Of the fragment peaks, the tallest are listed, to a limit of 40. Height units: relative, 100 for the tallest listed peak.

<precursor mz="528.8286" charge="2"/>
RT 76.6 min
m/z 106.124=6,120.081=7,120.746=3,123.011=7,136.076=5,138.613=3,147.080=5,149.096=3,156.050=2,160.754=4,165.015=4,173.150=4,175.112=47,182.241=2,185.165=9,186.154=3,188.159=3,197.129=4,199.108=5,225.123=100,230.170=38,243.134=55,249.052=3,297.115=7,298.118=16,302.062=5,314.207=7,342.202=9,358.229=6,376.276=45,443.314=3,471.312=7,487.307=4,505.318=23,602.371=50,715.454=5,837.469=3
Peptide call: [Acetyl]-SLVIPEK[TMT6plex] (0.99)
Modified residues: acetylation on the N-terminus and a TMT 6/10/11-plex tag on K7; Monoisotopic mass: 1055.6430 Da; Share of listed intensity explained: 67%; Bond coverage: 5 of 6; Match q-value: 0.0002; Species: Homo sapiens; Residues whose order the peaks leave open: S1-L2
Peak labels: 225.123 -> b2-H2O, 230.170 -> tag ion, 243.134 -> b2, 314.207 -> a3, 342.202 -> b3, 358.229 -> y4++, 376.276 -> y1, 487.307 -> y2-H2O, 505.318 -> y2, 602.371 -> y3, 715.454 -> y4

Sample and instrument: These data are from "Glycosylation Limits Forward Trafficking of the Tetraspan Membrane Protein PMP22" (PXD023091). The sample is from Homo sapiens. The sample: strain: HEK293; material: cell lysate; treatment: anti-myc co-immunoprecipitation (PMP22 bait); extract: anti-myc immunoprecipitate; method: TMT 6-plex, MudPIT LC-MS/MS. The protein sample was treated with trypsin for digestion. Fragmentation mode: HCD.